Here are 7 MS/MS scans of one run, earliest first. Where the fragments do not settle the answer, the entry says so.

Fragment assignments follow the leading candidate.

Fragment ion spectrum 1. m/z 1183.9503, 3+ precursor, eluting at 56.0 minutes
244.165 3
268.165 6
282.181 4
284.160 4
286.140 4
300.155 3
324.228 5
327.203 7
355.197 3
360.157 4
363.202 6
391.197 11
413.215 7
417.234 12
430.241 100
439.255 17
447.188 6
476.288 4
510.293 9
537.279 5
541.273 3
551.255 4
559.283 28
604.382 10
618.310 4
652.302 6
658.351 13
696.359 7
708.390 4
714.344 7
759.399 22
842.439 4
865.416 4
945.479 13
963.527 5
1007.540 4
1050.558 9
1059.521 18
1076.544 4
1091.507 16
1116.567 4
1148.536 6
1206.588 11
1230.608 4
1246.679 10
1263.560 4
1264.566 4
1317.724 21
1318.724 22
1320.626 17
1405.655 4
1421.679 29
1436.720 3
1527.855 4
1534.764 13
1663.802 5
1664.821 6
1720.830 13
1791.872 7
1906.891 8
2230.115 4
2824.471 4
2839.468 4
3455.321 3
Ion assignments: 430.24 [y4], 559.28 [y5], 658.35 [y6], 759.40 [y7], 945.48 [y8], 1059.52 [y9], 1206.59 [y10], 1320.63 [y11], 1421.68 [y12], 1534.76 [y13], 1663.80 [y14], 1720.83 [y15], 1791.87 [y16], 1906.89 [y17], 2230.12 [y20], 476.29 [b4], 604.38 [b5], 963.53 [b8], 1050.56 [b9], 1246.68 [b11], 1317.72 [b12], 1527.86 [b14], 413.22 [y4-NH3], 541.27 [y5-H2O], 652.30 [y11-NH3++], 1436.72 [b26-NH3++], 268.17 [int PVA], 282.18 [int APL], 284.16 [int SPV], 300.16 [int LDA], 324.23 [int PLL], 355.20 [int SPVA], 360.16 [int PDF], 363.20 [int KYA], 439.26 [int PLLD], 447.19 [int PDFS], 510.29 [int PLLDA], 1318.72 [b12 M+1]
Top hit: IKYAKPDFSPVAPLLDAGELTNFNWTVEPGTR isolated at M+3
Estimated confidence: 0.99
Alternatives: none found
Modifications: none; Elemental formula: C164H248N40O48

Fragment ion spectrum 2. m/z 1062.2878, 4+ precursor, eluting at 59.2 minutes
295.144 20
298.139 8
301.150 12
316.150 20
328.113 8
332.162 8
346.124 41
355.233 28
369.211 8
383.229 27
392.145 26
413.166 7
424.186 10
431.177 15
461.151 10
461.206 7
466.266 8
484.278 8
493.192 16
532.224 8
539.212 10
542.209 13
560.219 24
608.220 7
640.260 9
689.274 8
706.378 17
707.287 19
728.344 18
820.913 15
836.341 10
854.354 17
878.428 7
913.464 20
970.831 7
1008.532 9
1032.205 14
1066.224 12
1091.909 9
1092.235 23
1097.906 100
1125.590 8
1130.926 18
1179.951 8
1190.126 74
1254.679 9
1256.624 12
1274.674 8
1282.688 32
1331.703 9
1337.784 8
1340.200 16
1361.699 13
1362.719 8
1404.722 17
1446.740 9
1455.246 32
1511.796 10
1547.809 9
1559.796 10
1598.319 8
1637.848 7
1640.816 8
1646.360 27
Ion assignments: 706.38 [y11++], 1640.82 [y13], 820.91 [y13++], 878.43 [y14++], 1190.13 [y20++], 1282.69 [y22++], 1340.20 [y23++], 1404.72 [y24++], 1455.25 [y25++], 1511.80 [y26++], 1646.36 [y29++], 1097.91 [y29+++], 1130.93 [y30+++], 1179.95 [y31+++], 316.15 [b3], 431.18 [b4], 560.22 [b5], 707.29 [b6], 854.35 [b7], 1446.74 [y25-NH3++], 1637.85 [y29-NH3++], 298.14 [b3-H2O], 413.17 [b4-H2O], 542.21 [b5-H2O], 689.27 [b6-H2O], 836.34 [b7-H2O], 532.22 [a5], 295.14 [int FF], 301.15 [int N[+0.9840]GK], 328.11 [int TDE-H2O], 346.12 [int TDE], 369.21 [int VPTA], 383.23 [int PTAI], 392.15 [int DEF], 424.19 [int EFF], 484.28 [int PTAIT], 493.19 [int TDEF], 539.21 [int DEFF]
Top hit: DVTDEFFVPTAITEN[+0.9840]GKPIATIKDNDTVIFFNFRPDR isolated at M+2
Estimated confidence: 0.90
Alternatives: none found
Modifications: deamidation on N15; Elemental formula: C193H291N47O61

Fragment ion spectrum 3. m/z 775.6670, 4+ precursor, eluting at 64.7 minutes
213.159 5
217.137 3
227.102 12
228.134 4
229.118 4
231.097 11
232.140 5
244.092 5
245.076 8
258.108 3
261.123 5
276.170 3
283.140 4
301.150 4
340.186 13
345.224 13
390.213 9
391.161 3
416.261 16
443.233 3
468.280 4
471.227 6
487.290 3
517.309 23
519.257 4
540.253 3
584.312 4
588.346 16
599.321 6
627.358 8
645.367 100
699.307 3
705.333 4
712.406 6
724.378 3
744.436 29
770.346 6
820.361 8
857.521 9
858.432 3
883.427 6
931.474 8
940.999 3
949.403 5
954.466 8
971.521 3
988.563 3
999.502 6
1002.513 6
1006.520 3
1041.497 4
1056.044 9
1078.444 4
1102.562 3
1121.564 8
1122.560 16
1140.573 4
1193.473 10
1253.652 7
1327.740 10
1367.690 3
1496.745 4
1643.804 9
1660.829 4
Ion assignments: 232.14 [y2], 345.22 [y3], 416.26 [y4], 517.31 [y5], 588.35 [y6], 645.37 [y7], 744.44 [y8], 857.52 [y9], 988.56 [y10], 1327.74 [y13], 231.10 [b2], 699.31 [b6], 770.35 [b7], 883.43 [b8], 954.47 [b9], 1041.50 [b10], 1140.57 [b11], 1253.65 [b12], 1367.69 [b13], 1496.75 [b14], 1643.80 [b15], 999.50 [b18++], 1056.04 [b19++], 1121.56 [b20++], 627.36 [y7-H2O], 1122.56 [b11-H2O], 213.16 [int VI], 227.10 [int EP], 228.13 [int IN], 244.09 [int NE], 261.12 [int PY], 276.17 [int FK], 301.15 [int GATA], 340.19 [int PEI], 391.16 [int NEF], 468.28 [int KPEI], 471.23 [int PEIM], 519.26 [int NEFK], 540.25 [int PYAHA], 584.31 [int PEIML]
Top hit: TEPYAHALASVINEFKPEIMLVGATAIGR isolated at M+1
Estimated confidence: 0.99
Alternatives: none found
Modifications: none; Elemental formula: C140H224N36O41S

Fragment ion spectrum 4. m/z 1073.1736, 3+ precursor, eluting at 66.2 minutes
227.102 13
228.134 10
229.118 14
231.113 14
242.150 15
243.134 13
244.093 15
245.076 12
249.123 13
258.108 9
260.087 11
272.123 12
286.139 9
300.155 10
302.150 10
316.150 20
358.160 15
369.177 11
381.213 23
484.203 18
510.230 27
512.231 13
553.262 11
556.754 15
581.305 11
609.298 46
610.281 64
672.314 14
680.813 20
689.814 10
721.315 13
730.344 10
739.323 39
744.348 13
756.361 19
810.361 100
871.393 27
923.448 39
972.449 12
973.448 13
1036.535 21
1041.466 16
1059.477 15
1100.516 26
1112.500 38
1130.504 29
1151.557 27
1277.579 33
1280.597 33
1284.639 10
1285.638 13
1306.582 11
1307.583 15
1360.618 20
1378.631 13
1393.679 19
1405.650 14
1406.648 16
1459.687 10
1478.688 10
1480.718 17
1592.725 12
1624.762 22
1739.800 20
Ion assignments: 381.21 [y3], 553.26 [y5], 610.28 [y6], 739.32 [y7], 810.36 [y8], 923.45 [y9], 1036.54 [y10], 1151.56 [y11], 1280.60 [y12], 1393.68 [y13], 1480.72 [y14], 1624.76 [y16], 1739.80 [y17], 260.09 [b3], 510.23 [b5], 609.30 [b6], 756.36 [b7], 871.39 [b8], 972.45 [b9], 1059.48 [b10], 1130.50 [b11], 1277.58 [b12], 1378.63 [b13], 689.81 [b13++], 1592.73 [b15], 721.32 [y7-H2O], 1041.47 [b10-H2O], 1112.50 [b11-H2O], 556.75 [b11-H2O++], 1360.62 [b13-H2O], 680.81 [b13-H2O++], 1459.69 [b14-H2O], 730.34 [b14-H2O++], 581.31 [a6], 229.12 [int DL], 231.11 [int FT-H2O], 243.13 [int LE], 244.09 [int EGG], 245.08 [int ED], 249.12 [int FT], 258.11 [int AEG], 272.12 [int VN[+0.9840]G], 316.15 [int TVN[+0.9840]], 358.16 [int LED], 973.45 [b9 M+1]
Top hit: DGSLHVFDTSAFTVN[+0.9840]GSSLEDLIAEGGDYAK isolated at M+1
Estimated confidence: 0.90
Alternatives: none found
Modifications: deamidation on N15; Elemental formula: C140H210N34O53

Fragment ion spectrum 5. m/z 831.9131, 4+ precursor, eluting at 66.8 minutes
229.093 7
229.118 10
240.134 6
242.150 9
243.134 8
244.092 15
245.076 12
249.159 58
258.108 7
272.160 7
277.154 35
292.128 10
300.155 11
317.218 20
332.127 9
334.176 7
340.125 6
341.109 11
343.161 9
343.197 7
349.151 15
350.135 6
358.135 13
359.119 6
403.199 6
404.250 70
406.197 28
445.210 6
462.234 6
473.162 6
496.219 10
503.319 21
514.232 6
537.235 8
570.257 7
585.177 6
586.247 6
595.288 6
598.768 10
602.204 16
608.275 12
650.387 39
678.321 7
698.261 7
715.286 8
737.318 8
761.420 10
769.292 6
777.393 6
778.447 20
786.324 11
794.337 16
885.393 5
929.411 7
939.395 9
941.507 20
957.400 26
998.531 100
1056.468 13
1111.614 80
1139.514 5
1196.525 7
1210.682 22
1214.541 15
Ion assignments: 317.22 [y3], 404.25 [y4], 503.32 [y5], 650.39 [y6], 778.45 [y7], 941.51 [y8], 998.53 [y9], 1111.61 [y10], 1210.68 [y11], 277.15 [b2], 406.20 [b3], 537.24 [b4], 608.28 [b5], 737.32 [b6], 794.34 [b7], 957.40 [b8], 1056.47 [b9], 1214.54 [b11], 761.42 [y7-NH3], 939.40 [b8-H2O], 1139.51 [b10-H2O], 1196.53 [b11-H2O], 249.16 [a2], 929.41 [a8], 229.09 [int NN], 229.12 [int LD], 242.15 [int GIA], 243.13 [int LE], 244.09 [int EN], 245.08 [int DE], 258.11 [int AEG], 272.16 [int TGI], 292.13 [int YQ], 300.16 [int ALD], 332.13 [int EMA], 334.18 [int IGY], 340.13 [int ENN-H2O], 341.11 [int DEN-H2O], 343.16 [int NEV], 343.20 [int TGIA], 349.15 [int GYQ], 350.14 [int EGY], 358.14 [int ENN], 359.12 [int DEN], 445.21 [int LEMA], 462.23 [int IGYQ], 473.16 [int DENN], 496.22 [int GYQF]
Top hit: YLEMAEGYVTGIALDENNEVIGYQFVSLGK isolated at M+2
Estimated confidence: 0.80
Alternatives: YLEMAEGYVTGIALDEN[+0.9840]NEVIGYQFVSLGK isolated at M+1 (prob. 0.10); YLEMAEGYVTGIALDENN[+0.9840]EVIGYQFVSLGK isolated at M+1 (prob. 0.05)
The extra dalton could be deamidation or an isotope peak.

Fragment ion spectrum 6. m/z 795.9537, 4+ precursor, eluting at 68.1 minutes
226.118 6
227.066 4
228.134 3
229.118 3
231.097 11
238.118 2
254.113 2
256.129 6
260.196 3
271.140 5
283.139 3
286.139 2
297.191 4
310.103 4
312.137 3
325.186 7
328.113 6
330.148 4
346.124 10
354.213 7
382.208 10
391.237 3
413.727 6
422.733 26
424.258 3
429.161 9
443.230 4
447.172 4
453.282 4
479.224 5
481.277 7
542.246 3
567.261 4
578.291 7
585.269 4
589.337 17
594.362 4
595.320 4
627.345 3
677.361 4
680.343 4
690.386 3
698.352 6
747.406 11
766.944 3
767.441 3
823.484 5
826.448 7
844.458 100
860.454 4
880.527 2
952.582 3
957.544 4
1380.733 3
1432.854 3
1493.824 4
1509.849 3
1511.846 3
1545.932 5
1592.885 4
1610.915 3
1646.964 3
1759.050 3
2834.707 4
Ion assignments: 260.20 [y2], 391.24 [y3], 589.34 [y5], 690.39 [y6], 747.41 [y7], 860.45 [y8], 271.14 [b3], 595.32 [b7], 766.94 [b15++], 823.48 [b16++], 1759.05 [b17], 254.11 [b3-NH3], 479.22 [b6-NH3], 578.29 [b7-NH3], 677.36 [b8-NH3], 767.44 [b15++ M+1]
Top hit: NVGPAGVVIVIIREDLITEDTLP[+15.9949]GTPTMLK isolated at M+3
Estimated confidence: 0.90
Alternatives: none found
Modifications: oxidation on P23; Elemental formula: C141H241N35O45S

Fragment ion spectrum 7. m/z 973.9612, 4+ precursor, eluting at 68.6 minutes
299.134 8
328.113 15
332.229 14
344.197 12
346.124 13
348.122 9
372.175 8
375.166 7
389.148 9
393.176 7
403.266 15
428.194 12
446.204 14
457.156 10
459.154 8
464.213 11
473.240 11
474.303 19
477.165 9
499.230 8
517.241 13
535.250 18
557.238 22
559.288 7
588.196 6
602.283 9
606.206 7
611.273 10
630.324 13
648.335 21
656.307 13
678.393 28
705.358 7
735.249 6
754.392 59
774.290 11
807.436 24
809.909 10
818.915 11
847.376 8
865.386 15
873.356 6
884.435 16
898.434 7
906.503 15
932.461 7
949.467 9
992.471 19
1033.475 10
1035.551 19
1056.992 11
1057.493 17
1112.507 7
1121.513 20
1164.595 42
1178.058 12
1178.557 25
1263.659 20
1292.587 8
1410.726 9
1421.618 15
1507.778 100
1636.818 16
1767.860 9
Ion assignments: 332.23 [y3], 403.27 [y4], 474.30 [y5], 678.39 [y7], 807.44 [y8], 906.50 [y9], 1035.55 [y10], 1164.60 [y11], 1263.66 [y12], 1410.73 [y13], 1507.78 [y14], 754.39 [y14++], 1636.82 [y15], 818.92 [y15++], 1767.86 [y16], 884.44 [y16++], 992.47 [y18++], 1056.99 [y19++], 1121.51 [y20++], 1178.06 [y21++], 464.21 [b5], 535.25 [b6], 648.34 [b7], 705.36 [b8], 865.39 [b9], 1033.48 [b11], 809.91 [y15-H2O++], 1112.51 [y20-H2O++], 299.13 [b4-H2O], 446.20 [b5-H2O], 517.24 [b6-H2O], 630.32 [b7-H2O], 847.38 [b9-H2O], 328.11 [int EES-H2O], 344.20 [int PFV], 346.12 [int EES], 348.12 [int SEM], 372.18 [int LEE], 393.18 [int ASSF], 428.19 [int LGC[+57.0215]P], 473.24 [int EPFV], 477.17 [int ESEM], 602.28 [int PFVEE], 1057.49 [y19++ M+1], 1178.56 [y21++ M+1]
Top hit: AASSFALGC[+57.0215]PAM[+15.9949]GAEVLEESEMEPFVEEVEGFAAGKK isolated at M+2
Estimated confidence: 0.99
Alternatives: none found
Modifications: carbamidomethylation on C9 and oxidation on M12; Elemental formula: C169H260N40O59S3

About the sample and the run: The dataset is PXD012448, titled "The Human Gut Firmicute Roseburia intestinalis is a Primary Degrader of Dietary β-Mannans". Organism: Roseburia intestinalis L1-82. Sample conditions: strain: L1-82; genome: PRJNA30005; medium: YCFA with 0.5% glucose; time: mid-exponential phase. Enzyme used for proteolysis: trypsin. Instrument and fragmentation method: Q Exactive, HCD.